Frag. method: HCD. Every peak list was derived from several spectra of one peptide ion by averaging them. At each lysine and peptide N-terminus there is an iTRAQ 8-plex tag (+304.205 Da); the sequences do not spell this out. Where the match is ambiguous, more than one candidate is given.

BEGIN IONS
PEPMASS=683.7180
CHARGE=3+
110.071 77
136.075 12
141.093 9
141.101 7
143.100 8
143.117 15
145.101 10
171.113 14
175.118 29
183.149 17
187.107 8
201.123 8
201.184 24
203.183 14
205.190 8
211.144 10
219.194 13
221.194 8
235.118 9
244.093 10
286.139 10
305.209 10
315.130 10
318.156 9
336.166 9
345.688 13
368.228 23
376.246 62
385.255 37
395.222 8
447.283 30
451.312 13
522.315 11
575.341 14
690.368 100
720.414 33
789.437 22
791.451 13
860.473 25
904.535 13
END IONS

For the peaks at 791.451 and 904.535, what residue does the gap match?
Delta = 113.084; match: leucine or isoleucine (L/I) (residue mass 113.084).

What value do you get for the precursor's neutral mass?
Using (m/z − 1.00728) × 3, the mass is 2048.132 Da.

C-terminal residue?
Arginine, R.

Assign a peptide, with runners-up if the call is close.
AAQDVAVADLAPTHPIR [99%]

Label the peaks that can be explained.
m/z 110.071: H immonium
m/z 143.117: internal-VA-28
m/z 171.113: internal-VA
m/z 175.118: y1
m/z 183.149: internal-PI-28
m/z 211.144: internal-PI
m/z 235.118: internal-HP
m/z 244.093: internal-QD
m/z 286.139: internal-DVA
m/z 305.209: intact tag
m/z 315.130: internal-AQD
m/z 318.156: internal-PTH-18
m/z 336.166: internal-PTH
m/z 368.228: y3-17
m/z 376.246: b1
m/z 385.255: y3
m/z 447.283: b2
m/z 522.315: y4
m/z 575.341: b3
m/z 690.368: b4
m/z 720.414: y6
m/z 789.437: b5
m/z 791.451: y7
m/z 860.473: b6
m/z 904.535: y8

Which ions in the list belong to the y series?
y1, y3, y4, y6, y7 and y8.

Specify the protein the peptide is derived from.
14-3-3-like protein G-BOX factor 14 kappa (GRF8, P48348), residues 160 to 176.

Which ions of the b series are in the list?
b1, b2, b3, b4, b5 and b6.